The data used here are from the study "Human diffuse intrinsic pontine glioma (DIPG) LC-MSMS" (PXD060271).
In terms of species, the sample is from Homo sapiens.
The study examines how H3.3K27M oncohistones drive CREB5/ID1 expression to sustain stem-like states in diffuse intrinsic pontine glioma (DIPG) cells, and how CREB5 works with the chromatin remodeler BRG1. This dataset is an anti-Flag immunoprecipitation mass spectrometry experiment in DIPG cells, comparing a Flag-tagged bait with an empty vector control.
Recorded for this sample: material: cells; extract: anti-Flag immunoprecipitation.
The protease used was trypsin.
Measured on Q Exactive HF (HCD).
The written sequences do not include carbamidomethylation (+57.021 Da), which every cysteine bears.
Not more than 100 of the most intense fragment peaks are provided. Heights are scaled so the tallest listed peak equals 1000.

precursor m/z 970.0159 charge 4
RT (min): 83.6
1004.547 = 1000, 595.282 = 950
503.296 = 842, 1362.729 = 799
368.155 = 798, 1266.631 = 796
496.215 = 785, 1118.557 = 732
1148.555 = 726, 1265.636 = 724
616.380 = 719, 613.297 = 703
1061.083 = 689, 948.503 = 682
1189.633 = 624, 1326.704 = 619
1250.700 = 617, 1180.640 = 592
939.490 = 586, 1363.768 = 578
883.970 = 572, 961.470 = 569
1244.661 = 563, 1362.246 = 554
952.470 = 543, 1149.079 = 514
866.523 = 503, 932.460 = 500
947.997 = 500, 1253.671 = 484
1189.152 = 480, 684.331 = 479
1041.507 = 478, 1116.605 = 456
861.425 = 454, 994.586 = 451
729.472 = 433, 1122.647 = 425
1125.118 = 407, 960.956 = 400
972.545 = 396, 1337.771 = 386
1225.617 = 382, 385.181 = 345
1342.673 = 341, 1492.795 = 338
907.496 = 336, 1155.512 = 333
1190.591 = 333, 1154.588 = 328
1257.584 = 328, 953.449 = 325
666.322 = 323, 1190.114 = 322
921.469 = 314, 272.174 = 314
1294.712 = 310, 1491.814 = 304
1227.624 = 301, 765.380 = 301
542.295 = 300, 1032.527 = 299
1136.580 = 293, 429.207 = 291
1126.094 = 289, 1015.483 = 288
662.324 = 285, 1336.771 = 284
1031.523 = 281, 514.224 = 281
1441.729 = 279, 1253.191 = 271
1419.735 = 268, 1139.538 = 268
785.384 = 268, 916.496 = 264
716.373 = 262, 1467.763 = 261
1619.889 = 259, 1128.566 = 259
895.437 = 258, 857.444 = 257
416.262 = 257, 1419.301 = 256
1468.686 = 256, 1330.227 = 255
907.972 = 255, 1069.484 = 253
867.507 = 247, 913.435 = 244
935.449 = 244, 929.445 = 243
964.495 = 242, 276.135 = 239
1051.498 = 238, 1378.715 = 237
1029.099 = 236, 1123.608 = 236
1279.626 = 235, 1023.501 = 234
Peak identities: 416.262 -> y3 | 503.296 -> y4 | 616.380 -> y5 | 729.472 -> y6 | 866.523 -> y7 | 994.586 -> y8 | 1122.647 -> y9 | 1250.700 -> y10 | 1363.768 -> y11 | 1491.814 -> y12 | 1619.889 -> y13 | 883.970 -> y14++ | 947.997 -> y15++ | 1004.547 -> y16++ | 1061.083 -> y17++ | 1125.118 -> y18++ | 1189.152 -> y19++ | 1253.191 -> y20++ | 1326.704 -> y21++ | 1362.246 -> y22++ | 514.224 -> b4 | 613.297 -> b5 | 684.331 -> b6 | 785.384 -> b7 | 913.435 -> b8 | 1041.507 -> b9 | 1154.588 -> b10 | 1225.617 -> b11 | 939.490 -> y15-NH3++ | 972.545 -> y16-CH4SO++ | 1116.605 -> y18-NH3++ | 1180.640 -> y19-NH3++ | 1244.661 -> y20-NH3++ | 1294.712 -> y21-CH4SO++ | 1330.227 -> y22-CH4SO++ | 368.155 -> b3-H2O | 496.215 -> b4-H2O | 595.282 -> b5-H2O | 666.322 -> b6-H2O | 895.437 -> b8-H2O | 1023.501 -> b9-H2O | 1136.580 -> b10-H2O | 276.135 -> internal FQ | 948.503 -> y15++ isotope
Peptide candidates:
- EQQQVATQQLAFQQQLLQM(+15.99)QQLQQQHLLSLQR (secure)
Mods: oxidation on M19; Calculated monoisotopic mass: 3876.0065 Da; Precursor mass error: +7.2 ppm; Share of listed intensity explained: 52%; Cleavages seen: 26 of 31; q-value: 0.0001; Taxon: Homo sapiens; Order taken from the database: E1-Q4, L30-R32